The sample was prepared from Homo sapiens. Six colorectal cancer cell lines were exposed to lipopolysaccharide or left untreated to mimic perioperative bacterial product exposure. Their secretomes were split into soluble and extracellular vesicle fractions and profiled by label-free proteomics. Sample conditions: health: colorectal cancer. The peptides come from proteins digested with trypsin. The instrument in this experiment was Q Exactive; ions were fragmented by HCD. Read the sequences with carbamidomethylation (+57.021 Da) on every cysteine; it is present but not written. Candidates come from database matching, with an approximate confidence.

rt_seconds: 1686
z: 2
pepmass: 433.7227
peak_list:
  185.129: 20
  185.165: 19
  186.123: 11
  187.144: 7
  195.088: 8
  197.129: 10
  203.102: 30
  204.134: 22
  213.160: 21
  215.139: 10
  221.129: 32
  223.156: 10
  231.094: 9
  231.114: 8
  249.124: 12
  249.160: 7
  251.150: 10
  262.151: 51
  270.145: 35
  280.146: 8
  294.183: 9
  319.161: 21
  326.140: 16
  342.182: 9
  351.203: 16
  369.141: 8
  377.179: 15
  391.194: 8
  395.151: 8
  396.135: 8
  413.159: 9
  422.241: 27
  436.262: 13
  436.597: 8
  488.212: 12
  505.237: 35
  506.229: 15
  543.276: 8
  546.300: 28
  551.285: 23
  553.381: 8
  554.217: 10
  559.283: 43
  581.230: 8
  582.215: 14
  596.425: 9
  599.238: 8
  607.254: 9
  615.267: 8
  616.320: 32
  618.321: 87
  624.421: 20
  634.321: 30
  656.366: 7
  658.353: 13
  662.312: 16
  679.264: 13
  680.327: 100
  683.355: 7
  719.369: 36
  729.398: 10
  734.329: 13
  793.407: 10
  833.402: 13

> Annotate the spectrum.
a2 at 221.129, b2-H2O at 231.114, b2 at 249.124, y2 at 262.151, y3 at 377.179, y4-NH3 at 488.212, y4 at 505.237, y5 at 618.321, y6 at 719.369

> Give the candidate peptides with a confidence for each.
FTLQDSR
Certainty: near certain, 99%

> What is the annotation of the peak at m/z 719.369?
m/z 719.369 = y6; the last 6 residues (TLQDSR), charge 1+.